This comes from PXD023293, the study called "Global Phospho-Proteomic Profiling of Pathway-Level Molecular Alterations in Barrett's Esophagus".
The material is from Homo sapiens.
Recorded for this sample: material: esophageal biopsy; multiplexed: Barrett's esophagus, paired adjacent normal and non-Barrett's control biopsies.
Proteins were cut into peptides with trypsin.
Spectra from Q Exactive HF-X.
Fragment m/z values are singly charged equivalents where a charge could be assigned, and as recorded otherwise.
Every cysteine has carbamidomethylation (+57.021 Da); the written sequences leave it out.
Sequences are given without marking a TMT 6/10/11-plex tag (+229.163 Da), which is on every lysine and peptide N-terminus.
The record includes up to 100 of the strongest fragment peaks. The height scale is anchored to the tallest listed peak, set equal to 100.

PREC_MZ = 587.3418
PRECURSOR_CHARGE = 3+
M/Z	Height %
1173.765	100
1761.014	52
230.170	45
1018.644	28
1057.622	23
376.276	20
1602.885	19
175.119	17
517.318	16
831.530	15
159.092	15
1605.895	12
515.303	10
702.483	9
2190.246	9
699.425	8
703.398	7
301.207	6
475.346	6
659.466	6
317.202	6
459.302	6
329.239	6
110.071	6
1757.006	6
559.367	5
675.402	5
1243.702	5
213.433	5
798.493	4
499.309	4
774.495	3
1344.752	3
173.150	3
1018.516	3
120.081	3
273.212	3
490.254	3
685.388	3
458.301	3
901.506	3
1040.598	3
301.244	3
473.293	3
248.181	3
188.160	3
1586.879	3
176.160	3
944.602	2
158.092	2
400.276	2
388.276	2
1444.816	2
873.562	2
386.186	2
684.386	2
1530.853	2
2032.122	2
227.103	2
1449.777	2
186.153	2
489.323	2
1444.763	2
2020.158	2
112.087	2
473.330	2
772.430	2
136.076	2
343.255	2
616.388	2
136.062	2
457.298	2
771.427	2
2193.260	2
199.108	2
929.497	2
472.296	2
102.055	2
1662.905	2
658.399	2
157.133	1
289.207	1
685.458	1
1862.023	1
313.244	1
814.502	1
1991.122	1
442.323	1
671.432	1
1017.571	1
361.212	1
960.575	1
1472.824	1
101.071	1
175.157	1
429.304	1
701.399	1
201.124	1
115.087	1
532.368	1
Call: SVTWPEEGKLR, secure, 99%
Formula: C74[13C]8H132N18[15N]2O22
Calculated mass: 1759.0034 Da
Mass error: +0.1 ppm
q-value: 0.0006
Source protein: Serine/threonine-protein phosphatase 1 regulatory subunit 10 (PPP1R10, Q96QC0)
Residues: 398-408
Protein's organism: Homo sapiens
Annotation: {"175.119": "y1", "702.483": "y4", "831.530": "y5", "960.575": "y6", "1057.622": "y7", "1243.702": "y8", "1344.752": "y9", "317.202": "b1", "517.318": "b3", "703.398": "b4", "929.497": "b6", "1472.824": "b9", "158.092": "y1-NH3", "685.458": "y4-NH3", "814.502": "y5-NH3", "1040.598": "y7-NH3", "499.309": "b3-H2O", "685.388": "b4-H2O", "289.207": "a1", "388.276": "a2", "489.323": "a3", "675.402": "a4", "1444.816": "a9", "102.055": "E immonium", "112.087": "R-NH3 immonium", "159.092": "W immonium", "230.170": "tag ion"}